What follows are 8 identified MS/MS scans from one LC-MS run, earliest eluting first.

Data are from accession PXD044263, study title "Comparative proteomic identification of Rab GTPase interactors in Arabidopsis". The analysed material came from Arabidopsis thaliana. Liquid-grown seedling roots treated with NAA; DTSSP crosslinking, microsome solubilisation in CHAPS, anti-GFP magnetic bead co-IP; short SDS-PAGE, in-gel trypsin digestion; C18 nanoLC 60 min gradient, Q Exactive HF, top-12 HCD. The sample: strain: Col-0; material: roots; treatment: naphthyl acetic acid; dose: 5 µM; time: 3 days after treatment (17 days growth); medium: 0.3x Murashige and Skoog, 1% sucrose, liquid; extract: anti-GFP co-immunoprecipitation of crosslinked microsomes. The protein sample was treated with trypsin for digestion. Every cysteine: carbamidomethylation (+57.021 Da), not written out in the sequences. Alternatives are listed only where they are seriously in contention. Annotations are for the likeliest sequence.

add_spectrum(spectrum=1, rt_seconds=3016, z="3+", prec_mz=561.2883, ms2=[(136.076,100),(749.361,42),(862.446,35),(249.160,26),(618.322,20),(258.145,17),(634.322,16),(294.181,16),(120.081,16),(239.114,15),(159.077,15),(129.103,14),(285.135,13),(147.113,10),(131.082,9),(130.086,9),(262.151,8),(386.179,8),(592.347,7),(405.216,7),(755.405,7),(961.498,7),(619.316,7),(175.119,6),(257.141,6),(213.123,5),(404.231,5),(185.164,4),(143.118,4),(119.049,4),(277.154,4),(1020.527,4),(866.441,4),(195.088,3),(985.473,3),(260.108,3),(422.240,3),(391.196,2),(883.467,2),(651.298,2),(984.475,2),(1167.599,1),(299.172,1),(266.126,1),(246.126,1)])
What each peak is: {"y1 +K": 147.113, "y2 +F": 294.181, "y3 +Q": 422.240, "y5 +GI": 592.347, "y6 +Y": 755.405, "y7 +Q": 883.467, "y8 +H": 1020.527, "y9 +F": 1167.599, "b2 +YL": 277.154, "y1-H2O": 129.103, "y1-NH3": 130.086, "y3-H2O": 404.231, "y3-NH3": 405.216, "y7-NH3": 866.441, "b6-H2O^2": 391.196, "a2": 249.160, "int. TH": 239.114, "int. HF-CO": 257.141, "int. HQ": 266.126, "int. HF": 285.135, "int. GIQ": 299.172, "int. THF": 386.179, "immonium F": 120.081, "immonium Y": 136.076}
Candidates, best first:
#1 YLTHFHQYGIQFK (prob. 0.99)
Further peaks fit a co-eluting peptide: SAVLMNLESR [z=2] - b2 159.077, y1 175.119, b3 258.145, y2 262.151, y5 618.322, y6 749.361, y7 862.446

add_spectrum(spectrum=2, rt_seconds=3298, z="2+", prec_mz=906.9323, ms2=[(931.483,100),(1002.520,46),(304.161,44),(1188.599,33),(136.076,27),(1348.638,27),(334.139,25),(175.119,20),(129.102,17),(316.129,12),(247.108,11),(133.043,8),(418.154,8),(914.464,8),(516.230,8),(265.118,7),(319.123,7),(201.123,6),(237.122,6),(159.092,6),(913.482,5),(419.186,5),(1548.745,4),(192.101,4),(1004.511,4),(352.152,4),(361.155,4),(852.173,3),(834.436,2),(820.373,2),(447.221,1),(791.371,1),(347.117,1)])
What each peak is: {"y1 +R": 175.119, "y2 +E": 304.161, "y3 +D": 419.186, "y7": 834.436, "y8 +P": 931.483, "y9 +A": 1002.520, "y10 +W": 1188.599, "y11 +C": 1348.638, "y13 +SL": 1548.745, "b2 +YT": 265.118, "b3 +S": 352.152, "y8-NH3": 914.464, "b2-H2O": 247.108, "b3-H2O": 334.139, "b4-H2O": 447.221, "a2": 237.122, "int. SL": 201.123, "int. CW-CO": 319.123, "int. CW": 347.117, "int. SLC": 361.155, "int. CWA": 418.154, "immonium C(cam)": 133.043, "immonium Y": 136.076, "immonium W": 159.092}
Candidates, best first:
#1 YTSLCWAPSSLKDER (prob. 0.99)

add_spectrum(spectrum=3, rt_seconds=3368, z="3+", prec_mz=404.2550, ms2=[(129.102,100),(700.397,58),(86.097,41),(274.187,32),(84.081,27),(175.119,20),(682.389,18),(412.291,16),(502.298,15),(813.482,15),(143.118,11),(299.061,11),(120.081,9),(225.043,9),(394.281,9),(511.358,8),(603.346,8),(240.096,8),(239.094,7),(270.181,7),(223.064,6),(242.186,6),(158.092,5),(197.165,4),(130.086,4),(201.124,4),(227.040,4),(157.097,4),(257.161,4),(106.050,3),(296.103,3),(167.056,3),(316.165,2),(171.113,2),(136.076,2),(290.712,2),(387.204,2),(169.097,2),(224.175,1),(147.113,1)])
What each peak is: {"y1 +R": 175.119, "y2 +V": 274.187, "y4 +VE": 502.298, "y5 +T": 603.346, "y6 +P": 700.397, "y7 +L": 813.482, "b2 +VG": 157.097, "b3 +I": 270.181, "b5 +KL": 511.358, "y1-NH3": 158.092, "y2-NH3": 257.161, "y6-H2O": 682.389, "a2": 129.102, "a3": 242.186, "int. GI-CO": 143.118, "int. GI": 171.113, "int. TV": 201.124, "int. GIKL": 412.291, "immonium K-NH3": 84.081, "immonium L/I": 86.097}
Candidates, best first:
#1 VGIKLPTVEVR (prob. 0.99)

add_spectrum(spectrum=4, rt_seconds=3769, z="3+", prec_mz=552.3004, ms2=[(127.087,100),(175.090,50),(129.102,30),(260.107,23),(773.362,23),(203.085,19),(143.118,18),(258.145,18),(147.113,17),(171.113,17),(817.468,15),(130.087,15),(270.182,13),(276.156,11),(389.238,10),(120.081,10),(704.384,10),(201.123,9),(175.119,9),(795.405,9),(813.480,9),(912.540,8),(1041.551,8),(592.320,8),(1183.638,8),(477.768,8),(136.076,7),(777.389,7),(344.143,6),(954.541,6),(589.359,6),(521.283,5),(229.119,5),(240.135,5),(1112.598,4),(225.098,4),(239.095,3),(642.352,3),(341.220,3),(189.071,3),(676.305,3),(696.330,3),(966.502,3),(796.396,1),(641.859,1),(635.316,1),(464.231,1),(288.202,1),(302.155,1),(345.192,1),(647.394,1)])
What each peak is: {"y1 +K": 147.113, "y2 +E": 276.156, "y3 +L": 389.238, "y5 +TV": 589.359, "y6 +D": 704.384, "y7 +L": 817.468, "y8 +H": 954.541, "y8^2": 477.768, "y9 +S": 1041.551, "y9^2": 521.283, "y10 +A": 1112.598, "y11 +A": 1183.638, "y11^2": 592.320, "y12^2 +V": 641.859, "b2 +AM": 203.085, "b3 +G": 260.107, "y1-H2O": 129.102, "y1-NH3": 130.087, "y2-H2O": 258.145, "a2": 175.090, "int. GL-CO": 143.118, "int. GL": 171.113, "int. MG": 189.071, "int. TV": 201.123, "int. SH": 225.098, "int. LD": 229.119, "int. GLV": 270.182, "int. MGL": 302.155, "int. GLVA": 341.220}
Candidates, best first:
#1 AMGLVAASHLDTVLEK (prob. 0.99)

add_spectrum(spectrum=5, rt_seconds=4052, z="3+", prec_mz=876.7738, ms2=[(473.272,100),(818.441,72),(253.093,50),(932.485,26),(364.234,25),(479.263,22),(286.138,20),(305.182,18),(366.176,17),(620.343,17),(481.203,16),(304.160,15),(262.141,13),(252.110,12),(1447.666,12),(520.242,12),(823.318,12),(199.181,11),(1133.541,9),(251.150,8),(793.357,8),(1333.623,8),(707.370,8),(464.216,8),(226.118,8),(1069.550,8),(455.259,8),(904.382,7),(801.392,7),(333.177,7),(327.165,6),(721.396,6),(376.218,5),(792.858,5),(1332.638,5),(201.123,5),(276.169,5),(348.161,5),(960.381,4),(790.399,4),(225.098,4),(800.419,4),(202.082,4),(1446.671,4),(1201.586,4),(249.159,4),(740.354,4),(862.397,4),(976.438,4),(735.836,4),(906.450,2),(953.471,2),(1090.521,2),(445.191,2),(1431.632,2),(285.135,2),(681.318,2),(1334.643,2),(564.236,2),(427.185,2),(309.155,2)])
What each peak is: {"y3 +GTK": 305.182, "y4 +A": 376.218, "y5 +P": 473.272, "y6 +F": 620.343, "y7 +T": 721.396, "y8 +P": 818.441, "y9 +N": 932.485, "y10 +H": 1069.550, "y13 +DDF": 1446.671, "y21^2": 1201.586, "b3 +ILH": 364.234, "b4 +D": 479.263, "b6 +LD": 707.370, "y5-H2O": 455.259, "y8-H2O": 800.419, "b7-H2O": 790.399, "a2": 199.181, "int. TV": 201.123, "int. HD-CO": 225.098, "int. PAG": 226.118, "int. LH": 251.150, "int. HN": 252.110, "int. HD": 253.093, "int. FK": 276.169, "int. FH": 285.135, "int. PAGT": 327.165, "int. LHD": 366.176, "int. DLDT": 445.191, "int. HDLD": 481.203}
Candidates, best first:
#1 ILHDLDTVFKDDFHNPTFPAGTK (prob. 0.99)

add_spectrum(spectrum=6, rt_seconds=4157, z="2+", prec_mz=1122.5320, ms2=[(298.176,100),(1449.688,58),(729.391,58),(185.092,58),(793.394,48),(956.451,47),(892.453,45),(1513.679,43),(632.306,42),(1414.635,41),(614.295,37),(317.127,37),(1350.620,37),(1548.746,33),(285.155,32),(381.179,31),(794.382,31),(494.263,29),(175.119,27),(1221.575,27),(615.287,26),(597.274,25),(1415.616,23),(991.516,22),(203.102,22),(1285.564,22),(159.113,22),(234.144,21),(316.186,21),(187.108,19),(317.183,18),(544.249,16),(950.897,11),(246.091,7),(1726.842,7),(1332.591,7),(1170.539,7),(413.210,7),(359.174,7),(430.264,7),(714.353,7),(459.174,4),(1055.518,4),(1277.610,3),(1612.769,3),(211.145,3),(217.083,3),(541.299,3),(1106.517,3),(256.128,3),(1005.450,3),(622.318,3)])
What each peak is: {"y2 +SK": 234.144, "y3 +M[Oxidation]": 381.179, "y4 +L": 494.263, "y5 +Q": 622.318, "y7 +GN": 793.394, "y8 +Y": 956.451, "y9 +V": 1055.518, "y10 +D": 1170.539, "y11 +D": 1285.564, "y13 +VE": 1513.679, "y14 +V": 1612.769, "b2 +TT": 203.102, "b3 +L": 316.186, "b6 +MNA": 632.306, "y3-CH4SO": 317.183, "y4-CH4SO": 430.264, "y7-CH4SO": 729.391, "y8-CH4SO": 892.453, "y9-CH4SO": 991.516, "y11-CH4SO": 1221.575, "y12-CH4SO": 1350.620, "y13-CH4SO": 1449.688, "y14-CH4SO": 1548.746, "b2-H2O": 185.092, "b3-H2O": 298.176, "b5-NH3": 544.249, "b6-H2O": 614.295, "b6-NH3": 615.287, "b7-NH3": 714.353, "int. MN": 246.091, "int. NAV": 285.155, "int. MNA": 317.127, "int. LMN": 359.174, "int. GNQL": 413.210, "int. VEDD": 459.174}
Candidates, best first:
#1 TTLMNAVVEDDVYGNQLM[Oxidation]SK (prob. 0.99)

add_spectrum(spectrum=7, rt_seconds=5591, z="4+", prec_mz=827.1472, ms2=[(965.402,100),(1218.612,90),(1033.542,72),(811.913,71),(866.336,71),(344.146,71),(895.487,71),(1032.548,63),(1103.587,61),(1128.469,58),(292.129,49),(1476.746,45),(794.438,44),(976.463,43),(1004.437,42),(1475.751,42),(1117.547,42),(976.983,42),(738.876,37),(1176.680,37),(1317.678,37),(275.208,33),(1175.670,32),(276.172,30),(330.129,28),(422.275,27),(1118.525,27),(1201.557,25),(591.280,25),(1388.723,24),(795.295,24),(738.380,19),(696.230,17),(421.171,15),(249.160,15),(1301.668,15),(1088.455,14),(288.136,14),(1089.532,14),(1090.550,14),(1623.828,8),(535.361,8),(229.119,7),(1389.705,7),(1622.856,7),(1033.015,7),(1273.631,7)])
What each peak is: {"y2 +KK": 275.208, "y3 +F": 422.275, "y4 +I": 535.361, "y7 +GSD": 794.438, "y8 +T": 895.487, "y9 +H": 1032.548, "y10 +A": 1103.587, "y11 +D": 1218.612, "y12 +V": 1317.678, "y13 +A": 1388.723, "y14 +S": 1475.751, "y14^2": 738.380, "y15^2 +F": 811.913, "y19^2": 1033.015, "b5": 591.280, "b7 +CD": 866.336, "b8 +V": 965.402, "b9 +Y": 1128.469, "int. LD": 229.119, "int. FK": 276.172, "int. YQ": 292.129, "int. DDV": 330.129, "int. LDD": 344.146, "int. YQE": 421.171, "y14 iso1": 1476.746}
Candidates, best first:
#1 AVYQECDVYLLDDVFSAVDAHTGSDIFKK (prob. 0.99)

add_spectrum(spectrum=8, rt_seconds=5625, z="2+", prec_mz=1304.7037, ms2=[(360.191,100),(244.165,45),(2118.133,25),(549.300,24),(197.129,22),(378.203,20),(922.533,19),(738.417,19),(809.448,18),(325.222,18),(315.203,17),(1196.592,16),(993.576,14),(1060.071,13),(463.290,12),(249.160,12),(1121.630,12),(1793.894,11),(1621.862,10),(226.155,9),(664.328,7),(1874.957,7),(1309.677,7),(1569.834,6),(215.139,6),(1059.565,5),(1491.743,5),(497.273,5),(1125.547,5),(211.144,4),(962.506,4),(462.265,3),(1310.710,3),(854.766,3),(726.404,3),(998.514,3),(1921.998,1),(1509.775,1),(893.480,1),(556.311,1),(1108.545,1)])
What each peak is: {"y2 +PK": 244.165, "y3 +A": 315.203, "y4 +F": 462.265, "y5 +S": 549.300, "y6 +D": 664.328, "y10": 1125.547, "y11 +A": 1196.592, "y12 +L": 1309.677, "y15 +LQA": 1621.862, "y17 +GD": 1793.894, "y18 +K": 1921.998, "y20 +PV": 2118.133, "y20^2": 1059.565, "b2 +LT": 215.139, "b3 +Y": 378.203, "y2-H2O": 226.155, "y10-NH3": 1108.545, "y14-NH3": 1491.743, "b2-H2O": 197.129, "b3-H2O": 360.191, "int. IP": 211.144, "int. PVK": 325.222, "int. PVKGD": 497.273, "y20^2 iso1": 1060.071}
Candidates, best first:
#1 LTYIPVKGDLQALAQGYIDSFAPK (prob. 0.99)